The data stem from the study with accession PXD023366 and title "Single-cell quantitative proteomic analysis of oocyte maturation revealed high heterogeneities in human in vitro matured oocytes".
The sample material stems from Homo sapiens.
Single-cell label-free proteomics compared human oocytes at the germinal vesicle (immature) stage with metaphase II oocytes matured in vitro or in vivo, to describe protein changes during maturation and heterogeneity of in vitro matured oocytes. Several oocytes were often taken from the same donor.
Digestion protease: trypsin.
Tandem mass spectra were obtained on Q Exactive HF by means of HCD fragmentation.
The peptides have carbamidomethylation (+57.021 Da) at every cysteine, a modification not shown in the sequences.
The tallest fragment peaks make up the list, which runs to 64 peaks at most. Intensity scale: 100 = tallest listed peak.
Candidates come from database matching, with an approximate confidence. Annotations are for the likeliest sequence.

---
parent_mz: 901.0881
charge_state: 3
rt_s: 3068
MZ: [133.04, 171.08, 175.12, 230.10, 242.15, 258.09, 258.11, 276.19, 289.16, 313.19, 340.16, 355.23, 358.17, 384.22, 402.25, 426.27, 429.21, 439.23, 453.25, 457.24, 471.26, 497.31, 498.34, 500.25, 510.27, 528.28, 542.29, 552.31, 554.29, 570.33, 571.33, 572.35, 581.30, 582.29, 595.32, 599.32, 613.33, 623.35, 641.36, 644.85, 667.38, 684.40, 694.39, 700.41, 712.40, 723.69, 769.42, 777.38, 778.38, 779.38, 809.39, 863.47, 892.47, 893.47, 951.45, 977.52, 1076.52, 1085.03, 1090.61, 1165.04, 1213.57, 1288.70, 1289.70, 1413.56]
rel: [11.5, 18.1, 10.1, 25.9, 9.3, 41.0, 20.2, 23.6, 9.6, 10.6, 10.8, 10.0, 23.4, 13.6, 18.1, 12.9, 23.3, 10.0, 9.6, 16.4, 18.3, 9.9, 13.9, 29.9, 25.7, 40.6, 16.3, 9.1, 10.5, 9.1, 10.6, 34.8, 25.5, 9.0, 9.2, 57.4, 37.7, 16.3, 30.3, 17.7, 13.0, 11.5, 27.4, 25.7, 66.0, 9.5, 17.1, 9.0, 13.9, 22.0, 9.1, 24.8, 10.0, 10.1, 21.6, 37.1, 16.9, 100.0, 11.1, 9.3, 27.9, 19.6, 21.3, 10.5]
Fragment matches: 175.12 is y(1) +R, 289.16 is y(2) +N, 402.25 is y(3) +L, 572.35 is y(5) +GI, 700.41 is y(6) +Q, 863.47 is y(7) +Y, 977.52 is y(8) +N, 1090.61 is y(9) +L, 1288.70 is y(11) +PT, 644.85 is y(11)++, 951.45 is y(17)++, 1085.03 is y(20)++ +PGI, 1165.04 is y(21)++ +C, 1213.57 is y(22)++ +P, 809.39 is y(22)+++, 1413.56 is b(14), 1076.52 is y(20)-NH3++, 171.08 is b(2)-H2O, 258.11 is b(3)-H2O, 133.04 is C(cam) immonium, 1289.70 is y(11) isotope
Top candidate: STSPCPGISNSESSPTLNYQGILNR with a sodium ion in place of a proton (+21.982 Da); the site is not settled
Match confidence: probable
Measured neutral mass: 2700.242 Da